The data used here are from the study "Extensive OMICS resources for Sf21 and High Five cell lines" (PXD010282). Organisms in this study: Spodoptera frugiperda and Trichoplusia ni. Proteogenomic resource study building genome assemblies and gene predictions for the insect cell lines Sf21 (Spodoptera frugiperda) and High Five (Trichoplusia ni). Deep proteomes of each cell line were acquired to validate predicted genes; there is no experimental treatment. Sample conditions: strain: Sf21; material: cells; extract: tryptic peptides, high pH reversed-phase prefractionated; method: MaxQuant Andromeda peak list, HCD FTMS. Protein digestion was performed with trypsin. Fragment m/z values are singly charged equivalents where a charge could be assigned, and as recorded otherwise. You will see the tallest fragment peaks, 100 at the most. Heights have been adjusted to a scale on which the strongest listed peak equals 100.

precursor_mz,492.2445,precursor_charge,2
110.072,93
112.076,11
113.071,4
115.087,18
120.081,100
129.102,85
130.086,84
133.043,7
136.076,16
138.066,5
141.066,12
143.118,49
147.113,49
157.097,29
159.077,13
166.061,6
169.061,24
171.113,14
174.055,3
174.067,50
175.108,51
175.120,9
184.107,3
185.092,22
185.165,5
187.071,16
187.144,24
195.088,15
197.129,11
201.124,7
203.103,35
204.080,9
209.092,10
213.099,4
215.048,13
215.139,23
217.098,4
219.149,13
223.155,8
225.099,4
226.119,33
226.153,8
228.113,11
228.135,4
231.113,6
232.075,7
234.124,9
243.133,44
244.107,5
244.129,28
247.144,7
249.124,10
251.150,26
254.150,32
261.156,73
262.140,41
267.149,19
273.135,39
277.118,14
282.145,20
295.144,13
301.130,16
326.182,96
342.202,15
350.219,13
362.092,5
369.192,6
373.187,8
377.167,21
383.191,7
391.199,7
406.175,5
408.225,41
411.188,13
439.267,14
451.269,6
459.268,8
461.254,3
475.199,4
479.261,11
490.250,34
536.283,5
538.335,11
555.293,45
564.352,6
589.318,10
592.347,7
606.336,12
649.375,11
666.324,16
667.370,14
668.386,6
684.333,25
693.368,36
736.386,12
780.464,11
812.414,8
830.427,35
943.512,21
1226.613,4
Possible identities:
  EGLEFFNK [99%]
Modifications: none
Theoretical neutral mass: 982.4760 Da
Precursor error: -1.6 ppm
Explained intensity: 31%
Bonds covered: 6 of 7
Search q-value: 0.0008
Protein's organism: Spodoptera frugiperda
Observed mass: 982.474 Da
Ion assignments: 120.081: imm(F), 129.102: y1-H2O, 130.086: y1-NH3, 261.156: y2, 147.113: y1, 555.293: y4, 408.225: y3, 244.129: y2-NH3, 684.333: y5, 169.061: b2-H2O, 282.145: b3-H2O, 187.071: b2, 666.324: y5-H2O, 411.188: b4-H2O, 159.077: a2, 391.199: y3-NH3